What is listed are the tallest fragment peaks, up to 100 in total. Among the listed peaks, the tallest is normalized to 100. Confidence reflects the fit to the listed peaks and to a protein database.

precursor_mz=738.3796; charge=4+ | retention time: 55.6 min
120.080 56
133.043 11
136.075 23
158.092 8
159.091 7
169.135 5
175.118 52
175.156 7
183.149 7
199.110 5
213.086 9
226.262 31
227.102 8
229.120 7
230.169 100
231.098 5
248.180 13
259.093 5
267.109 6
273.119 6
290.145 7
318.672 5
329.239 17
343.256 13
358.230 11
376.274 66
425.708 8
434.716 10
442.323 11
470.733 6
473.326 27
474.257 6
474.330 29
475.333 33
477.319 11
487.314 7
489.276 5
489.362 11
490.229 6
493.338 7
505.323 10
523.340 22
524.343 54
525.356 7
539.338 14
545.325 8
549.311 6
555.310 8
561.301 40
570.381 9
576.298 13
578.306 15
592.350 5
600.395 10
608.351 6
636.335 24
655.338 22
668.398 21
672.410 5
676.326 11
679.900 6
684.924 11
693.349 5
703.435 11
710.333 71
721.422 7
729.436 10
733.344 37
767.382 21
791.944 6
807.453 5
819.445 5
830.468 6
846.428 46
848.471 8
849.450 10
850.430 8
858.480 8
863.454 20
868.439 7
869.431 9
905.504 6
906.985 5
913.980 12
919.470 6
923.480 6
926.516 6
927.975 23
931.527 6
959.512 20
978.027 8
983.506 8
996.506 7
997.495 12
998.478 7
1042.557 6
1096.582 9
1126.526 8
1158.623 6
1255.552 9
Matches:
* (tmt)-VFC(cam)MTEEELK(tmt)EHLLGDSAIDR | firm, 99%
Molecular formula: C122[13C]8H210N30[15N]2O41S2; Calculated monoisotopic mass: 2949.4982 Da; Matched intensity: 41%; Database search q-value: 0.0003; Organism: Homo sapiens; Precursor neutral mass: 2949.489 Da
Fragment matches:
y1	175.12
y2	290.15
y5	561.30
y6	676.33
y7	733.34
y8	846.43
y9	959.51
y10	1096.58
y12^2	791.94
y13^2	848.47
b1	329.24
b3	636.34
b4	767.38
b5	868.44
b7	1126.53
b8	1255.55
b10^2	863.45
b11^2	927.98
b12^2	996.51
y1-17	158.09
y2-17	273.12
y4-17^2	229.12
b5-18	850.43
b11-17^2	919.47
a3	608.35
int(ELK(tmt))	600.40
int(EELK(tmt))	729.44
F immonium	120.08
C(cam) immonium	133.04
whole tag	230.17

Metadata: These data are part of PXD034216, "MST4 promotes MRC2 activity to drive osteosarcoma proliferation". Organism(s): Homo sapiens. Conditions of this sample: strain: SaOS-2; material: osteosarcoma cells; tmt mix: MST4 overexpression and empty vector control, three replicates each. Peptides were produced with trypsin as the protease. For these measurements the instrument was Orbitrap Fusion and fragmentation was done by HCD.